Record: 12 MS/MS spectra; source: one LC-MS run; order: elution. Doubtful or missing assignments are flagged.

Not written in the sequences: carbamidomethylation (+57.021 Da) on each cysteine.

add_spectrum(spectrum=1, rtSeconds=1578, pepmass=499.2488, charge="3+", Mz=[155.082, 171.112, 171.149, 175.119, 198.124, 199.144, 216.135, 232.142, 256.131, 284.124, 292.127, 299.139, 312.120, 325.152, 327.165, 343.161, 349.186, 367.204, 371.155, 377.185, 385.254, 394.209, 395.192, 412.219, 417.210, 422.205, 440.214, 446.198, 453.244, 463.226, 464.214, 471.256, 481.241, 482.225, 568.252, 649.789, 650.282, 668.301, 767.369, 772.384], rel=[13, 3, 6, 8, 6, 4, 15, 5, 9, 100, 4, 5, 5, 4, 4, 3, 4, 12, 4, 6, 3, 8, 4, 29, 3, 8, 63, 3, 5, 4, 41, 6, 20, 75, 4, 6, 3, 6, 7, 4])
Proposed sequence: no reliable match

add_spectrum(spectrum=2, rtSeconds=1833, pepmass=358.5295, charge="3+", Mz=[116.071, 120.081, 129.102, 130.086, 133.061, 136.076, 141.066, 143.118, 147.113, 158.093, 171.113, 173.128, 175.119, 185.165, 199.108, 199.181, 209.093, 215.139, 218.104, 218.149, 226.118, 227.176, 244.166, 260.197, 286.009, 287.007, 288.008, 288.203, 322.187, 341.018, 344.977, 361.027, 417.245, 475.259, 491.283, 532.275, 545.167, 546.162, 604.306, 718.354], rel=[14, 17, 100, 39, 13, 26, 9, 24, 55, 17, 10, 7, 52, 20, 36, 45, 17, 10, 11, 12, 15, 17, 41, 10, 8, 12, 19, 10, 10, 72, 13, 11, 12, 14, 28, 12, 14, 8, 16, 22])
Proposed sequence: INKWDGAAAK, very likely, 95%
Modified residues: none
Precursor mass error: +0.1 ppm
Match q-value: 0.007
Protein match: Signal peptidase complex subunit 2 (692906, Q2F5W0)
Species: Bombyx mori
Stretches of unproven order: I1-K3, G6-A8
Fragment assignments: y1-H2O at 129.102, y1-NH3 at 130.086, y1 at 147.113, y2 at 218.149, y5 at 417.245, y6 at 532.275, y7 at 718.354

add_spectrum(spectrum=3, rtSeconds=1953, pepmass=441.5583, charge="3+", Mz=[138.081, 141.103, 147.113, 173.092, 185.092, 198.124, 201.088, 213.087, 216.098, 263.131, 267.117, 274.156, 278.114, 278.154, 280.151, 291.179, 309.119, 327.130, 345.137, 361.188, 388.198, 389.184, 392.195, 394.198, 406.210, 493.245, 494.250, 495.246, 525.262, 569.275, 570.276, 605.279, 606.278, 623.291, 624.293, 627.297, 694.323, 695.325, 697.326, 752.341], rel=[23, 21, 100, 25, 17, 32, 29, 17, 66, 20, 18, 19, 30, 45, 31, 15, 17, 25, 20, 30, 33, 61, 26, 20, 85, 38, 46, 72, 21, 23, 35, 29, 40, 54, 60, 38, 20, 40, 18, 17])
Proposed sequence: unidentified
A peptide near this m/z would explain some peaks: KYNYGAETNMK [z=3] - y1 at 147.113, y2 at 278.154, y3 at 392.195, b3 at 406.210, y4 at 493.245, b4 at 569.275, b6 at 697.326

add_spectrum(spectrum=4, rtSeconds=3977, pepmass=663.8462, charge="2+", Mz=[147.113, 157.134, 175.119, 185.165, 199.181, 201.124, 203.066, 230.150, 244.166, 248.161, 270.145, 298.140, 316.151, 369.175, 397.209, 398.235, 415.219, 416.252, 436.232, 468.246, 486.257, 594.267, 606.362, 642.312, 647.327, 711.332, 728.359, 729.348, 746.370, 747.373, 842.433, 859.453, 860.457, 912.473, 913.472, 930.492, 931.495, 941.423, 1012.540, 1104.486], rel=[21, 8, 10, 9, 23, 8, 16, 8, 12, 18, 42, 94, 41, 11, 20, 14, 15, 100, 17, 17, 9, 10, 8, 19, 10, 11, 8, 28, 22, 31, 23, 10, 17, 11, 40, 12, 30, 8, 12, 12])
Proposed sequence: unknown

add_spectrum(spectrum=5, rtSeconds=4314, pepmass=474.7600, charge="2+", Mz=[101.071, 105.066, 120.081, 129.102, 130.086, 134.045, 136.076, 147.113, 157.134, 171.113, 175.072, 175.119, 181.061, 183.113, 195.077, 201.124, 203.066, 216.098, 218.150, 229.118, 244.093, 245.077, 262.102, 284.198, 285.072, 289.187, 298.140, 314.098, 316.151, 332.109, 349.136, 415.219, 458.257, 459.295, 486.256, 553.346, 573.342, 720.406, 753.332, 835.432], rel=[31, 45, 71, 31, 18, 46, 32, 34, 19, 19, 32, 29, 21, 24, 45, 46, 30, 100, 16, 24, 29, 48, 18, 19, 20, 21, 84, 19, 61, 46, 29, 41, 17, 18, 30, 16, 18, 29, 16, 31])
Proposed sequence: LDFNGLAAK, near certain, 98%
Modified residues: none
Precursor mass error: -2.3 ppm
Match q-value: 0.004
Protein match: Lipase (A0A8R2R965)
Species: Bombyx mori
Stretches of unproven order: G5-L6
Fragment assignments: imm(F) at 120.081, y1-H2O at 129.102, y1-NH3 at 130.086, y1 at 147.113, a2 at 201.124, y2 at 218.150, b2 at 229.118, y3 at 289.187, y5 at 459.295, y6 at 573.342, y7 at 720.406, y8 at 835.432

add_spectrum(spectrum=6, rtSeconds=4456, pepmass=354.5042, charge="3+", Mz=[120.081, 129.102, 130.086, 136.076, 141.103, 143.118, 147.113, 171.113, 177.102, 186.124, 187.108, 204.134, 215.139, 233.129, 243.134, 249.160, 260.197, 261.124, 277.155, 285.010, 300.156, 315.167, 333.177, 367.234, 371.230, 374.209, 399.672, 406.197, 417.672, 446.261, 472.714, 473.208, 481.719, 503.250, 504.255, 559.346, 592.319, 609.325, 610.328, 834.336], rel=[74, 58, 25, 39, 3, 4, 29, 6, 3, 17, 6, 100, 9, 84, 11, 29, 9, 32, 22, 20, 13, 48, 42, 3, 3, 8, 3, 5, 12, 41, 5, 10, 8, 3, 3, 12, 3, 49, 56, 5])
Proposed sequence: none found

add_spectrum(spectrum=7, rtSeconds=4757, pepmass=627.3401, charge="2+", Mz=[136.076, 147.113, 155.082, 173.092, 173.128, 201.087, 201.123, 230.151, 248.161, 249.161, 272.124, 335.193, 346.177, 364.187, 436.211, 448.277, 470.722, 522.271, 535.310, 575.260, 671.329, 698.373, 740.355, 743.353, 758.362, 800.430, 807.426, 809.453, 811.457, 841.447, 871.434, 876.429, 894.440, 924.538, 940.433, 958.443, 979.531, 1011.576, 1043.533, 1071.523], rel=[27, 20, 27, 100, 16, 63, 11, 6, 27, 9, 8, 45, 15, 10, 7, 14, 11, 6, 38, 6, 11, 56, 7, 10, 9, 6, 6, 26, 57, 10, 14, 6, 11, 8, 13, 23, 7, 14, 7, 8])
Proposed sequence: TNNLYIVSTTK, likely, 75%; anything else, long shot, 25%
Fragment assignments: imm(Y) at 136.076, y1 at 147.113, y2-H2O at 230.151, y2 at 248.161, y5 at 535.310, b7-H2O at 800.430, y7 at 811.457, y8 at 924.538
Likely co-fragmented peptide: AEAM[Oxidation]RPAQSILYSLSTK [z=3] - b2 at 201.087, b3 at 272.124, y3 at 335.193, y4 at 448.277, b5 at 575.260, y6 at 698.373, b7 at 743.353, b9 at 958.443, y9 at 1011.576, b10 at 1071.523

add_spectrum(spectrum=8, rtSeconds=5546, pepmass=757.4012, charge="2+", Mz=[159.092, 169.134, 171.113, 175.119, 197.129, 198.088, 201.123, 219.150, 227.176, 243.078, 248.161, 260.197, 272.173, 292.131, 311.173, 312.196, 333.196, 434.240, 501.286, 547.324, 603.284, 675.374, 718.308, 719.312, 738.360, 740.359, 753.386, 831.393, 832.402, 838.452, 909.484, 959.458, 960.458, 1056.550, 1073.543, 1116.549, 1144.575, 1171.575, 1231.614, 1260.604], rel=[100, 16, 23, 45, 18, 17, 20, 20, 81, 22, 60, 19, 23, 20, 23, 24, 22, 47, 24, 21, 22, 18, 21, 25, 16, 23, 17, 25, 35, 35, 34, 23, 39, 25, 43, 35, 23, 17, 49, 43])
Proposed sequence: no confident match

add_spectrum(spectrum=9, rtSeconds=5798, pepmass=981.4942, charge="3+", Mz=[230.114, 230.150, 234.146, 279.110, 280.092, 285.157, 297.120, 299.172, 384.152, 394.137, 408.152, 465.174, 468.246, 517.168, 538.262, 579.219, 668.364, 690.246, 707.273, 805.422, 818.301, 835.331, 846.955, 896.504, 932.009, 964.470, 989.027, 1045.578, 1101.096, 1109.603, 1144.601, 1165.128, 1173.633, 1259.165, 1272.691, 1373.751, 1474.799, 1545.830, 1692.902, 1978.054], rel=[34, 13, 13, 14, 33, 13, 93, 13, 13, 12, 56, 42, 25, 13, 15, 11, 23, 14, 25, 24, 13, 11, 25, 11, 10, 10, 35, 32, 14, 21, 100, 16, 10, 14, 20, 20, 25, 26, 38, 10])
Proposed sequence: unidentified

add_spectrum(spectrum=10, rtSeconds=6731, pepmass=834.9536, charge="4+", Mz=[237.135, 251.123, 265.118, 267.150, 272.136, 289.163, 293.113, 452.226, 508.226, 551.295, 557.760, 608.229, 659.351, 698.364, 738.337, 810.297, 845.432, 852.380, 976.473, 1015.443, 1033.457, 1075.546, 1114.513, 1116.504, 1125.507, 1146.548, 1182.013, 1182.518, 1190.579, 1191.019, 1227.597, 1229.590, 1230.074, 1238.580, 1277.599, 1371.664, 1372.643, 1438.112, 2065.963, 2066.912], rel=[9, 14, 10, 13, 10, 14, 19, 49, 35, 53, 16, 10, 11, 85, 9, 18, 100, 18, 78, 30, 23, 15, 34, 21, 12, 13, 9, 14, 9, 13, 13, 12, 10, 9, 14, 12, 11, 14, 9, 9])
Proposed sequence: none found

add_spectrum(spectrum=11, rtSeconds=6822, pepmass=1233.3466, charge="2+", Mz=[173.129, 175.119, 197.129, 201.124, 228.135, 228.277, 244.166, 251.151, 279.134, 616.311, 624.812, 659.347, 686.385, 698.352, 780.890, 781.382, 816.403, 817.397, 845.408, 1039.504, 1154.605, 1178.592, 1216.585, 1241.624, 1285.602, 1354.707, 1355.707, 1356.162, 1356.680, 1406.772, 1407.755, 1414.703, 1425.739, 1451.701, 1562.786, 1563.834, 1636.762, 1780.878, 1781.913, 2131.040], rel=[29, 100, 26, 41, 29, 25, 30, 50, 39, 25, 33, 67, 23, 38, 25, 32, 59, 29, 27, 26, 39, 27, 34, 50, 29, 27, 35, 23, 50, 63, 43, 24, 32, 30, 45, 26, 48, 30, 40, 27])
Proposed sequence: none found

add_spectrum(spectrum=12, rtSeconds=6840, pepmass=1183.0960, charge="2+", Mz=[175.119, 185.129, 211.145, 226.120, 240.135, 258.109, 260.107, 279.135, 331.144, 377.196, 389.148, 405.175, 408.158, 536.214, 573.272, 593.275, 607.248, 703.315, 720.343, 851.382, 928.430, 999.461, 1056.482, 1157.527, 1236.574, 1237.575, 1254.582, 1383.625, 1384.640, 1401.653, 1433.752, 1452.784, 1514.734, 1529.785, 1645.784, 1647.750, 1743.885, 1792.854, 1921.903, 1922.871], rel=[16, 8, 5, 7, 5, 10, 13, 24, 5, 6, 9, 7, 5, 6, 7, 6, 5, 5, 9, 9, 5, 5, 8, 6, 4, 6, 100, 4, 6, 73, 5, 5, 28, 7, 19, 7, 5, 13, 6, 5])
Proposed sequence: unknown

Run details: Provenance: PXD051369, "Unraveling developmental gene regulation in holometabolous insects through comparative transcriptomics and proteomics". The material is from Bombyx mori. Developmental time course of the silkworm Bombyx mori covering egg, larval, pupal and adult stages, profiled by paired proteomics and 3' RNA-seq from the same whole-animal samples. Five pooled replicates per timepoint were measured by label-free single-shot proteomics to characterise stage-specific protein dynamics and compare them with transcripts and with Drosophila melanogaster. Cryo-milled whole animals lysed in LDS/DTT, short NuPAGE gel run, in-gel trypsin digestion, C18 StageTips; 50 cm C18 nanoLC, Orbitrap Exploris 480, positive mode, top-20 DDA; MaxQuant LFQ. Cleavage enzyme: trypsin. Acquisition details: instrument Orbitrap Exploris 480, fragmentation HCD.